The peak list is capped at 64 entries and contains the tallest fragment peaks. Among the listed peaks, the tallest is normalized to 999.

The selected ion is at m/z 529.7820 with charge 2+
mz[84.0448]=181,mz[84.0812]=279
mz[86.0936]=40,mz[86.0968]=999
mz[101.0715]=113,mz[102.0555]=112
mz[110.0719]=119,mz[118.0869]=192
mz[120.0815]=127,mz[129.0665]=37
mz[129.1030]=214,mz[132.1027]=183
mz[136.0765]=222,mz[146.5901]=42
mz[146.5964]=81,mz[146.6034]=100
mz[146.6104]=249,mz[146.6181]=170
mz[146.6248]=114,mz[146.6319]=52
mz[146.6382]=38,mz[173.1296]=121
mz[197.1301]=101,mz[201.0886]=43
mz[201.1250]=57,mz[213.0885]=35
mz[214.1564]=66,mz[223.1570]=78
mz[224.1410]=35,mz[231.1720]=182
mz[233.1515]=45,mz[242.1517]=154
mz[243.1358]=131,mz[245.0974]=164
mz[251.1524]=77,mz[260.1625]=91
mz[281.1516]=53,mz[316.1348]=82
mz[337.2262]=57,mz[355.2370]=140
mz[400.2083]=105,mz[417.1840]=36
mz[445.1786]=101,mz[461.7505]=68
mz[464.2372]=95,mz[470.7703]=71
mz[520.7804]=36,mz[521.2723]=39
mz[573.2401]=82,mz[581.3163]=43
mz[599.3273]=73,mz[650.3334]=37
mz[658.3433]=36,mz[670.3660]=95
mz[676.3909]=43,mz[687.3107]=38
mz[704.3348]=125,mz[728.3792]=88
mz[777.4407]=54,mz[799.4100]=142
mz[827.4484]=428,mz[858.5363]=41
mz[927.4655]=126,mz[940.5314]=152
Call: QLLPM[+15.9949]AEQL (0.99)
Formula: C46H79N11O15S
Error: +1.6 ppm
Protein: HEAT repeat-containing protein 1 (HEATR1, Q9H583)
Protein positions: 1033-1041
Measured neutral mass: 1057.549 Da
Fragment annotation:
mz[84.0448]=181 Imm-E-H2O,mz[84.0812]=279 unknown
mz[86.0936]=40 unknown,mz[86.0968]=999 Imm-L/I
mz[101.0715]=113 a1,mz[102.0555]=112 Imm-E
mz[110.0719]=119 unknown,mz[118.0869]=192 unknown
mz[120.0815]=127 unknown,mz[129.0665]=37 unknown
mz[129.1030]=214 unknown,mz[132.1027]=183 y1
mz[136.0765]=222 unknown,mz[146.5901]=42 unknown
mz[146.5964]=81 unknown,mz[146.6034]=100 unknown
mz[146.6104]=249 unknown,mz[146.6181]=170 unknown
mz[146.6248]=114 unknown,mz[146.6319]=52 unknown
mz[146.6382]=38 unknown,mz[173.1296]=121 unknown
mz[197.1301]=101 unknown,mz[201.0886]=43 unknown
mz[201.1250]=57 unknown,mz[213.0885]=35 unknown
mz[214.1564]=66 a2,mz[223.1570]=78 unknown
mz[224.1410]=35 b2-H2O,mz[231.1720]=182 unknown
mz[233.1515]=45 unknown,mz[242.1517]=154 b2
mz[243.1358]=131 y2-NH3,mz[245.0974]=164 unknown
mz[251.1524]=77 unknown,mz[260.1625]=91 y2
mz[281.1516]=53 unknown,mz[316.1348]=82 internal PM[+15.9949]A
mz[337.2262]=57 b3-H2O,mz[355.2370]=140 b3
mz[400.2083]=105 unknown,mz[417.1840]=36 unknown
mz[445.1786]=101 internal PM[+15.9949]AE,mz[461.7505]=68 unknown
mz[464.2372]=95 unknown,mz[470.7703]=71 unknown
mz[520.7804]=36 parent-H2O++,mz[521.2723]=39 parent-NH3++
mz[573.2401]=82 internal PM[+15.9949]AEQ,mz[581.3163]=43 b5-H2O
mz[599.3273]=73 b5,mz[650.3334]=37 unknown
mz[658.3433]=36 unknown,mz[670.3660]=95 b6
mz[676.3909]=43 unknown,mz[687.3107]=38 y6-NH3
mz[704.3348]=125 y6,mz[728.3792]=88 unknown
mz[777.4407]=54 unknown,mz[799.4100]=142 b7
mz[827.4484]=428 unknown,mz[858.5363]=41 unknown
mz[927.4655]=126 b8,mz[940.5314]=152 unknown

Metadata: Sample from Homo sapiens. The sample: run type: fraction series; strain: SK-N-MC expressing HLA-A*02:01; material: cells; health: Ewing sarcoma; treatment: interferon gamma; dose: 100 IU/mL; time: 24 h; extract: HLA class I peptides (bb7.2 immunoprecipitation); fraction: 5. Protease digestion: not performed. Mass spectrometer Orbitrap Fusion, fragmentation HCD.